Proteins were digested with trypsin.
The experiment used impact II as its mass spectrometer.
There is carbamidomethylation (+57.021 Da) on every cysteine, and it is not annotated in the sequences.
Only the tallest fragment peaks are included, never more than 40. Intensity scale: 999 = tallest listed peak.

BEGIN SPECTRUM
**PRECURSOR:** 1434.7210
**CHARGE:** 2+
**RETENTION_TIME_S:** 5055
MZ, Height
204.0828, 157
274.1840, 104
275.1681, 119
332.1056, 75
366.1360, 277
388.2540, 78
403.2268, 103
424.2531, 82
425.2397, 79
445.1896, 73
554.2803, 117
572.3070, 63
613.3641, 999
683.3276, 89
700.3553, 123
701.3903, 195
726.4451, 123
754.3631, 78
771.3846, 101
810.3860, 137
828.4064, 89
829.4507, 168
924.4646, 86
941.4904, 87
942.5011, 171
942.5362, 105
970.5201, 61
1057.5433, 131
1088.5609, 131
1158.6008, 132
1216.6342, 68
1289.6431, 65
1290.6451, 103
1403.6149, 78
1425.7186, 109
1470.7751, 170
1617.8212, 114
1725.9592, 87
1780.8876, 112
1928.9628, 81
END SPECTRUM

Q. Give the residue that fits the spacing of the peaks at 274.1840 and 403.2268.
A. The two peaks differ by 129.0428; this matches glutamate (E), residue mass 129.0426.

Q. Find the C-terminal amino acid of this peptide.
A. R, that is, arginine.

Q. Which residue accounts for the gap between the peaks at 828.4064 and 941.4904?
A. The residue mass of leucine or isoleucine (L/I) is 113.0841, which matches the gap of 113.0840.

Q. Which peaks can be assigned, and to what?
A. y2 at 274.1840, internal SED at 332.1056, y3 at 403.2268, b4-H2O at 424.2531, b4-NH3 at 425.2397, internal SEDI at 445.1896, b5-NH3 at 554.2803, y5 at 613.3641, b6-NH3 at 683.3276, b6 at 700.3553, y6 at 726.4451, b7-NH3 at 754.3631, b7 at 771.3846, b8-H2O at 810.3860, b8 at 828.4064, b9-NH3 at 924.4646, b9 at 941.4904, y8 at 970.5201, y9 at 1057.5433, b10 at 1088.5609, y10 at 1158.6008, y11 at 1289.6431, p-H2O++ at 1425.7186, y14 at 1617.8212, y15 at 1780.8876

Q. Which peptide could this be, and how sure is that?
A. QLSLEEAGLFYTNIMTSEDIPLEVR
Reliability: secure